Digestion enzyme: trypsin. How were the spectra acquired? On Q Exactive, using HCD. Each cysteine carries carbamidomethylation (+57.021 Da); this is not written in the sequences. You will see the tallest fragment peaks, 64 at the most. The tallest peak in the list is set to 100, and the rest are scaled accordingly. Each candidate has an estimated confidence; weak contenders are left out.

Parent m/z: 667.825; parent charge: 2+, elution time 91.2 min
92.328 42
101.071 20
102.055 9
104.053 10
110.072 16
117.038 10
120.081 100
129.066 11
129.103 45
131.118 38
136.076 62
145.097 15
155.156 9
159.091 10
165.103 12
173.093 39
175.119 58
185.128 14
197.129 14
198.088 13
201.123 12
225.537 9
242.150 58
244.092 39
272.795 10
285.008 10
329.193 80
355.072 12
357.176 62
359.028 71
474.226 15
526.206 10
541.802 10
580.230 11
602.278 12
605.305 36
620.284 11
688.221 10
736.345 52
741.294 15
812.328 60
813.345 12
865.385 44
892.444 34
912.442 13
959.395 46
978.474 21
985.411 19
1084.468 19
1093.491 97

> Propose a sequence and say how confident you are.
IQDLEMFEPGR
Conf.: 0.99
Also possible: -

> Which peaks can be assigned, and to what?
F immonium = 120.081 | y9 = 1093.491 | y3 = 329.193 | b3 = 357.176 | b2 = 242.150 | y1 = 175.119 | y6 = 736.345 | y7 = 865.385 | int. QD = 244.092 | y5 = 605.305 | y8 = 978.474 | Q immonium = 101.071 | y10-H2O 2+ = 602.278 | M immonium = 104.053 | E immonium = 102.055

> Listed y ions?
y1, y3, y5, y6, y7, y8 and y9.

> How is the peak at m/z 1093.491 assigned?
The peak at m/z 1093.491 is y9: the last 9 residues (DLEMFEPGR), charge 1+.

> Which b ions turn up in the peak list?
b2 and b3.